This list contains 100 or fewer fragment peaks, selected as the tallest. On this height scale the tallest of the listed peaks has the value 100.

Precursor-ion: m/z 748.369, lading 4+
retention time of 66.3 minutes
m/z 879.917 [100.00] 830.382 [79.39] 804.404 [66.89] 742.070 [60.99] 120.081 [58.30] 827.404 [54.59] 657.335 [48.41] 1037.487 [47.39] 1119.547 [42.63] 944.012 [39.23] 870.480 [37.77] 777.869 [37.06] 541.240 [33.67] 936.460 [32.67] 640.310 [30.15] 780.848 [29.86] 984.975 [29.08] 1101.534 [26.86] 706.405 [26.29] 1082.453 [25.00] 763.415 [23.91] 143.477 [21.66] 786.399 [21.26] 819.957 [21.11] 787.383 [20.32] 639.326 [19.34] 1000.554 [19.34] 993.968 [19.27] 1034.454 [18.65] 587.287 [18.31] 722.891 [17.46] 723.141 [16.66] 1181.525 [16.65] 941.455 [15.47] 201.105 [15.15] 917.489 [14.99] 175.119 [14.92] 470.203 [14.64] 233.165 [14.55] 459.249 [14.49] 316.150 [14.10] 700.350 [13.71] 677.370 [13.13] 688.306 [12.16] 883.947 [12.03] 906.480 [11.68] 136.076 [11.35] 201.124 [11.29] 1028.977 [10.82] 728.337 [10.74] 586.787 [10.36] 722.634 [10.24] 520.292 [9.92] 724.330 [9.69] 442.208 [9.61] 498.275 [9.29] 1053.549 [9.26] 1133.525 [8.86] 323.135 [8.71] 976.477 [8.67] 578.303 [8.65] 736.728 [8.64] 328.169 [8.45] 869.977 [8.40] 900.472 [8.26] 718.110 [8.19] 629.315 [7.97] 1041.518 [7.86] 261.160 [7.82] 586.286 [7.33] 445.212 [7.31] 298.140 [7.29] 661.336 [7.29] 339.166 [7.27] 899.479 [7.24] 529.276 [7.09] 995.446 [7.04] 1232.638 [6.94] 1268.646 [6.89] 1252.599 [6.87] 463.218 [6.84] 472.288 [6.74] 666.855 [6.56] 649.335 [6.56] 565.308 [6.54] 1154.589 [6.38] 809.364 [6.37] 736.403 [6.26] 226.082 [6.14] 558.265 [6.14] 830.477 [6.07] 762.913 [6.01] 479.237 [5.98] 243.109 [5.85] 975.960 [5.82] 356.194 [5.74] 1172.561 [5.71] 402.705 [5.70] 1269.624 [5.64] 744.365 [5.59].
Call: QPNFAVFLSDIVVNAH(cam)VSGEC(cam)ETMLR
Confidence: 90%
Modified residues: carbamidomethylation on H16 and carbamidomethylation on C21
Molecular formula: C130H204N36O41S2
Theoretical neutral mass: 2989.4426 Da
Share of listed intensity explained: 54%
From protein: Condensin complex subunit capg-1 (capg-1, G5EFJ4)
Position in protein: 799-824
Protein's organism: Caenorhabditis elegans
Observed mass: 2989.447 Da
Order not shown by the fragments: Q1-A5, N14-A15, S18-E20, T23-L25
Marked peaks: Imm-F (120.081) | y1 (175.119) | int. LS (201.124) | int. FL-28 (233.165) | int. FL (261.160) | int. LSD-18 (298.140) | int. LSD (316.150) | b3-17 (323.135) | int. FLSD (463.218) | b4-17 (470.203) | int. VNAH(cam) (479.237) | y4 (520.292) | int. PNFAV (529.276) | b5-17 (541.240) | b5 (558.265) | b6-18 (639.326) | b6-17 (640.310) | y5 (649.335) | b6 (657.335) | y11^2 (688.306) | y13^2 (780.848) | b7-18 (786.399) | b7-17 (787.383) | b7 (804.404) | y6 (809.364) | y14^2 (830.382) | y15^2 (879.917) | b8-18 (899.479) | b8 (917.489) | y16^2 (936.460) | y17-18^2 (984.975) | y17^2 (993.968) | y18-17^2 (1028.977) | y18^2 (1037.487) | y9 (1082.453) | b10-18 (1101.534) | b10 (1119.547) | y10 (1181.525) | b11 (1232.638)

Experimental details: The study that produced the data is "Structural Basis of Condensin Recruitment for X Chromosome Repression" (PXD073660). Sample: Caenorhabditis elegans. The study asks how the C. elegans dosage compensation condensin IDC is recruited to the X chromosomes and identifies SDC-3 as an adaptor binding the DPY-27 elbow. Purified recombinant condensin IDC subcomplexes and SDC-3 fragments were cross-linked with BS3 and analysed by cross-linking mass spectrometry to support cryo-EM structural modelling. Conditions of this sample: treatment: BS3 cross-linking; dose: 0.5 mM BS3; extract: in-gel trypsin digest of cross-linked bands. The protein sample was treated with trypsin for digestion. The instrument in this experiment was Orbitrap Ascend.